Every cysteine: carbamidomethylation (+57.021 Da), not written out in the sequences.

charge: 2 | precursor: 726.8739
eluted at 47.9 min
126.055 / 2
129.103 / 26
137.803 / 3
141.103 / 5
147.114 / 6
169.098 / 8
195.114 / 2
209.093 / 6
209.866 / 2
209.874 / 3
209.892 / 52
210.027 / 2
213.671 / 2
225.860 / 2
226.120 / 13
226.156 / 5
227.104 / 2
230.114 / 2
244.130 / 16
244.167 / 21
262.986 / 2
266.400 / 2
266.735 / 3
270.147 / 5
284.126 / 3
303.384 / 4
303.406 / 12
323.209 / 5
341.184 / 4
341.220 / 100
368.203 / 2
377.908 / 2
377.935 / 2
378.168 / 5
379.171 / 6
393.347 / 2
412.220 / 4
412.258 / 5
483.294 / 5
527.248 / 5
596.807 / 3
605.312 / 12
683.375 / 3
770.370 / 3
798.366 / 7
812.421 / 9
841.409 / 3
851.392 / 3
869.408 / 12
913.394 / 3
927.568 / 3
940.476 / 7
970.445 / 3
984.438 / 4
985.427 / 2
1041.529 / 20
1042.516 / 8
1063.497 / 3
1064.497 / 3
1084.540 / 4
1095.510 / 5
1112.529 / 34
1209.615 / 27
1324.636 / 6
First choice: KDPATQEAEAAPPK
Conf.: very strong, 99%
Molecular formula: C62H101N17O23 | Matched intensity: 69% | Cleavages seen: 13 of 13 | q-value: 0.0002 | Neutral mass: 1451.733 Da
Fragment annotation:
147.114 → y1
244.167 → y2
341.220 → y3
412.258 → y4
483.294 → y5
683.375 → y7
812.421 → y8
940.476 → y9
1041.529 → y10
1209.615 → y12
605.312 → y12++
1324.636 → y13
244.130 → b2
341.184 → b3
412.220 → b4
770.370 → b7
841.409 → b8
970.445 → b9
1112.529 → b11
129.103 → y1-H2O
226.156 → y2-H2O
323.209 → y3-H2O
226.120 → b2-H2O
227.104 → b2-NH3
1095.510 → b11-NH3
141.103 → internal PA-CO
169.098 → internal PA
195.114 → internal PP
230.114 → internal TQ
270.147 → internal PAT
284.126 → internal DPA
527.248 → internal PATQE

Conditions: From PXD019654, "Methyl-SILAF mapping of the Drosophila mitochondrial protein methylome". The sample originates from Drosophila melanogaster. Digestion was done with trypsin. The spectra were recorded with HCD fragmentation.